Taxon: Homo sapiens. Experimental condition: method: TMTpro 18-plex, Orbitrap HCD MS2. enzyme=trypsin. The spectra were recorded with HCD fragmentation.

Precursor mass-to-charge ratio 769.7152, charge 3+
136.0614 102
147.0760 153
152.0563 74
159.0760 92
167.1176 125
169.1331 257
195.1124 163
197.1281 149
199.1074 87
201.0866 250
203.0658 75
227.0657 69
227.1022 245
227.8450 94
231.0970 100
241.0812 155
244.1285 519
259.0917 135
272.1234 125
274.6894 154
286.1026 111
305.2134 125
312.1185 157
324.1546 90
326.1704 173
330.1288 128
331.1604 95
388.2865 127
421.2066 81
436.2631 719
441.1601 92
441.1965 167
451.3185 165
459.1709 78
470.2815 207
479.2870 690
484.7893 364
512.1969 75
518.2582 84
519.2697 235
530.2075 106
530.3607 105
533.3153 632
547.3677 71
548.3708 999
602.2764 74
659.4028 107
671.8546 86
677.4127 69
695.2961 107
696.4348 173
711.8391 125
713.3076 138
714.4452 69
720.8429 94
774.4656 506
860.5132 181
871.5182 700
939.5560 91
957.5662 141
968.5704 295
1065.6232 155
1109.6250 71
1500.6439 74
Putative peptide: EEAEAPVEDGSQPPPPEPK(tmtpro)
How sure: secure
Modified residues: a TMTpro tag on K19
Formula: C94[13C]7H156N22[15N]2O37
Calculated monoisotopic mass: 2306.1239 Da
Matched intensity: 66%
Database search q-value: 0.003
Protein match: Hypoxia up-regulated protein 1 (HYOU1, Q9Y4L1)
What each peak is:
451.3185  y(1)
548.3708  y(2)
274.6894  y(2)²⁺
677.4127  y(3)
774.4656  y(4)
871.5182  y(5)
436.2631  y(5)²⁺
968.5704  y(6)
484.7893  y(6)²⁺
1065.6232  y(7)
533.3153  y(7)²⁺
259.0917  b(2)
330.1288  b(3)
459.1709  b(4)
530.2075  b(5)
530.3607  y(2)-H2O
659.4028  y(3)-H2O
241.0812  b(2)-H2O
312.1185  b(3)-H2O
441.1601  b(4)-H2O
512.1969  b(5)-H2O
231.0970  a(2)
167.1176  PP-CO internal
169.1331  PV-CO internal
195.1124  PP internal
197.1281  PV internal
199.1074  PE-CO internal
201.0866  EA internal
227.1022  PE internal
272.1234  AEA internal
324.1546  PPE internal
326.1704  PVE internal
421.2066  PPPE internal
441.1965  PVED internal
518.2582  PPPPE internal
305.2134  intact tag